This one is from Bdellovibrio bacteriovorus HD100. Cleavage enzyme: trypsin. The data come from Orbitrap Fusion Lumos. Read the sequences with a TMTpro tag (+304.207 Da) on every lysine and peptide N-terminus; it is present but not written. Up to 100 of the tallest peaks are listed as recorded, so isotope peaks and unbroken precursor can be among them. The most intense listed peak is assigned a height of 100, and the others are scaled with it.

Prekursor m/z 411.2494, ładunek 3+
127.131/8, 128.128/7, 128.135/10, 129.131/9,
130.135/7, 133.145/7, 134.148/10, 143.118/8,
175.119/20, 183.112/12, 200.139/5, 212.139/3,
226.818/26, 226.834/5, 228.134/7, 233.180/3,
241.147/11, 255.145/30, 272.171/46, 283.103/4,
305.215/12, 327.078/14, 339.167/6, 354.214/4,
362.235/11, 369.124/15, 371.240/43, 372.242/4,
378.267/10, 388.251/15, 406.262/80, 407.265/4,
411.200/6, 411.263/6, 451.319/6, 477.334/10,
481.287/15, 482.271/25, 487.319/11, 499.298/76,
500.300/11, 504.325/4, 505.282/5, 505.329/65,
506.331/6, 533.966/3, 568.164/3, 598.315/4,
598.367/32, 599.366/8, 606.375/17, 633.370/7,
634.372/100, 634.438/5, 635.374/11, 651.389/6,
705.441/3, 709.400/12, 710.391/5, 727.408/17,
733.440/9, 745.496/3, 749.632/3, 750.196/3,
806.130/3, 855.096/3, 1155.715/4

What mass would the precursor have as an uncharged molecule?
The m/z less the proton mass (1.00728), all multiplied by 3, is 1230.726 Da.

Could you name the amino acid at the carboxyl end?
Residue: arginine (R).

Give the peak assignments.
tag reporter 127.131 | tag reporter 128.128 | tag reporter 128.135 | tag reporter 129.131 | tag reporter 130.135 | tag reporter 133.145 | tag reporter 134.148 | y1 175.119 | internal VQ-28 200.139 | internal VQ 228.134 | y2-17 255.145 | y2 272.171 | tag ion 305.215 | y3-17 354.214 | y3 371.240 | y3 M+1 372.242 | a1 378.267 | b1 406.262 | b1 M+1 407.265 | a2 477.334 | y4-18 481.287 | y4-17 482.271 | b2-18 487.319 | y4 499.298 | y4 M+1 500.300 | b2 505.329 | b2 M+1 506.331 | y5 598.367 | y5 M+1 599.366 | a3 606.375 | b3 634.372 | b3 M+1 635.374 | a4 705.441 | y6-18 709.400 | y6 727.408 | b4 733.440

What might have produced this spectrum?
TVEVQVPR
Conf.: 0.99
Also possible: none found

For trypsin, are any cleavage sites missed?
No missed sites.